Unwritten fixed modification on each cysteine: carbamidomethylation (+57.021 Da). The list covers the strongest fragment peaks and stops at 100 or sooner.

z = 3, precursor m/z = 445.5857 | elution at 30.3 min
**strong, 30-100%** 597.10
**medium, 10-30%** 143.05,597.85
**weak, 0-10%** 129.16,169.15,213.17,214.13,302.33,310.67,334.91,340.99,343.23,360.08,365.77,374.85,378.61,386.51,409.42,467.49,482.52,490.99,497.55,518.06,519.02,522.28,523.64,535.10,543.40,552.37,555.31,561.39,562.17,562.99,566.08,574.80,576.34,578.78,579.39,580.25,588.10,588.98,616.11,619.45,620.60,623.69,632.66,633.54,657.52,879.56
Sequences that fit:
1. AAASTSVKPIFSR	99%
Mods: none; Elemental formula: C59H99N17O18; Precursor mass error: -0.1 ppm; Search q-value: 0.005; Measured neutral mass: 1333.735 Da; Termini: one end was not made by the enzyme
Peak identities: 619.45 (y5); 467.49 (y8^2); 518.06 (y9^2); 561.39 (y10^2); 597.10 (y11^2); 632.66 (y12^2); 143.05 (b2); 214.13 (b3)

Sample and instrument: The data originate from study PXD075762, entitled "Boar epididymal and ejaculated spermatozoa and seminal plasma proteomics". Organism: Sus scrofa domesticus. The study characterises the proteomes of boar epididymal spermatozoa, ejaculated spermatozoa and seminal plasma to identify seminal plasma proteins bound to ejaculated sperm. Pooled samples from several boars were separated by SDS-PAGE into 20 gel bands each, and each band was analysed by nanoLC-MS/MS, in technical triplicate for the sperm samples. Conditions of this sample: strain: Pietrain; material: epididymal spermatozoa; health: mature fertile; fraction: gel band 18; extract: SDS extraction, SDS-PAGE in-gel tryptic digest. The enzyme used for digestion was trypsin. The peptide ions were fragmented by CID; the mass spectrometer was LTQ Orbitrap Velos. The fragment scans are low resolution (about ±0.5 m/z).